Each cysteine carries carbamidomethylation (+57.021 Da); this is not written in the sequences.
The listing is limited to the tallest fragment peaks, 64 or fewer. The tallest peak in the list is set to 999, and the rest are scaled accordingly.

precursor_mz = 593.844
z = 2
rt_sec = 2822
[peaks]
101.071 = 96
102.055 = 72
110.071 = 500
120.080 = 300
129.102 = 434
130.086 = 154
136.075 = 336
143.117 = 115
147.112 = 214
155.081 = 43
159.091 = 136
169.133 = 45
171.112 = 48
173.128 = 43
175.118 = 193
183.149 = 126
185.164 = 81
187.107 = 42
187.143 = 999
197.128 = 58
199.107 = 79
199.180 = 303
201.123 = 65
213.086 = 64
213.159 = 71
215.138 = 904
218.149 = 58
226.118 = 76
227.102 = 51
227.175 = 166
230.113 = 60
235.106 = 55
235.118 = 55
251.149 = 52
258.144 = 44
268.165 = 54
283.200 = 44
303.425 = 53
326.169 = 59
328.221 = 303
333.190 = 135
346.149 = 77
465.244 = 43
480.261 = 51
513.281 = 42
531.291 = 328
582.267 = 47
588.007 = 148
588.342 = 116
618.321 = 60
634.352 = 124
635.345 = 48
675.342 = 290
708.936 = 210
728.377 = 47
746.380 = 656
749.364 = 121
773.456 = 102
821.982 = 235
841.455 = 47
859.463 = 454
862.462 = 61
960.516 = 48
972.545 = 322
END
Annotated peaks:
a2 187.143
b2 215.138
y7 746.380
y8 859.463
y1-H2O 129.102
y4 531.291
y9 972.545
int(LL-CO) 199.180
b3 328.221
y6 675.342
y1 147.112
int(LL) 227.175
y1-NH3 130.086
immonium W 159.091
y2 333.190
int(PT) 199.107
y5 618.321
b2-H2O 197.128
int(PT-CO) 171.112
y8-H2O 841.455
y4-H2O 513.281
Best hit: TLLLAGSPTWK (secure)
Mods: none
Matched intensity: 59%
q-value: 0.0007
Observed mass: 1185.673 Da
Stretches of unproven order: T1-L2, P8-T9

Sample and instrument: Peptides were generated by digestion with trypsin. The data come from Q Exactive HF-X.